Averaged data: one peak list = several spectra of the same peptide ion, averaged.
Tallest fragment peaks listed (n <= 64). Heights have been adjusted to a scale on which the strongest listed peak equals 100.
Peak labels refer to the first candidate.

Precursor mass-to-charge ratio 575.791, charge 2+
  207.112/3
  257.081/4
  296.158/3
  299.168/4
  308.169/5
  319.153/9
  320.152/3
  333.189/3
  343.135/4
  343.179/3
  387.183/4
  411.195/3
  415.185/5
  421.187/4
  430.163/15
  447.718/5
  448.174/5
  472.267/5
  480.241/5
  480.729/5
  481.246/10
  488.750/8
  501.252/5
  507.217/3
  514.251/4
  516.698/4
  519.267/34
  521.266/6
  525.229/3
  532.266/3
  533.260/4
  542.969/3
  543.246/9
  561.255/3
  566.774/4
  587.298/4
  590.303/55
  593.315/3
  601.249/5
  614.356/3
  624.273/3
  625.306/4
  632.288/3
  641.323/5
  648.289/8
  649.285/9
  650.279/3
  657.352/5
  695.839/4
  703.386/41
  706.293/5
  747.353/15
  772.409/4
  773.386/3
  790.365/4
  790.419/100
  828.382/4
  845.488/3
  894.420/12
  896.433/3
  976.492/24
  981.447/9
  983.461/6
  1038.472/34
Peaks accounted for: 319.153 (y3), 320.152 (y3 isotope), 343.135 (b3-H2O), 387.183 (int(ASLD)), 430.163 (b4-H2O), 448.174 (b4), 480.241 (y9-NH3²⁺), 488.750 (y9²⁺), 501.252 (y5-H2O), 519.267 (y5), 532.266 (y10²⁺), 533.260 (a5), 543.246 (b5-H2O), 561.255 (b5), 566.774 (prec-H2O²⁺), 590.303 (y6), 632.288 (b6), 703.386 (y7), 772.409 (y8-H2O), 773.386 (y8-NH3), 790.419 (y8), 976.492 (y9)
Best hit: SSWSLASLDGK [almost certain]
Modified residues: none
Share of listed intensity explained: 59%
Cleavages seen: 7 of 10
Stretches of unproven order: S7-L8, D9-K11

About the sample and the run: The sample was obtained from Zea mays. These are CID spectra.